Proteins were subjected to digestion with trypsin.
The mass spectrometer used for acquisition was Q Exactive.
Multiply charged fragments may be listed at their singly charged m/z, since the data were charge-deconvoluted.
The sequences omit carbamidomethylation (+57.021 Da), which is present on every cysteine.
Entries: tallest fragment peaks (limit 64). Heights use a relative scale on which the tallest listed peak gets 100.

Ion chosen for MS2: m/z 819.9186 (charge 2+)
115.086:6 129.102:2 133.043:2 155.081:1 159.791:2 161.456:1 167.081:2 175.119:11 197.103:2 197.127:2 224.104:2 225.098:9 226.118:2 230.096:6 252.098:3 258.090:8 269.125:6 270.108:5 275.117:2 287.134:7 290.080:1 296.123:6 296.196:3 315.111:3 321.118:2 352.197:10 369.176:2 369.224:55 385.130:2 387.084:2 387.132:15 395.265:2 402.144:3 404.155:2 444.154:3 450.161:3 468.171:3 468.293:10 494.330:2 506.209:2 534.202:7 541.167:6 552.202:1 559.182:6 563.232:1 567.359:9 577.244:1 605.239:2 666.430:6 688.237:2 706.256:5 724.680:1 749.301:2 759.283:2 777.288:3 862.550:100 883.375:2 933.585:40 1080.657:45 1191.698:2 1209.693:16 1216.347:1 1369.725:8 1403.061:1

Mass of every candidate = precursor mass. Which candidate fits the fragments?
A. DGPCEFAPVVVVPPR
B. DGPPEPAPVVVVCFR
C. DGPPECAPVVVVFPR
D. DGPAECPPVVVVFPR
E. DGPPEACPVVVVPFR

A, that is, DGPCEFAPVVVVPPR.

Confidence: almost certain, 99%
Peaks accounted for:
- Imm-C(cam), 133.043
- internal GP, 155.081
- y1, 175.119
- internal PV, 197.127
- internal PC-CO, 230.096
- b3-H2O, 252.098
- internal PC, 258.090
- b3, 270.108
- internal CE, 290.080
- internal PVV, 296.196
- internal GPC, 315.111
- y3-NH3, 352.197
- y3, 369.224
- internal PCE, 387.132
- internal PVVV, 395.265
- internal GPCE, 444.154
- y4, 468.293
- internal PVVVV, 494.330
- internal PCEF, 534.202
- b5-H2O, 541.167
- b5, 559.182
- y5, 567.359
- internal PCEFA, 605.239
- y6, 666.430
- b6-H2O, 688.237
- b6, 706.256
- b7-H2O, 759.283
- b7, 777.288
- y8, 862.550
- y9, 933.585
- y10, 1080.657
- y11-H2O, 1191.698
- y11, 1209.693
- y12, 1369.725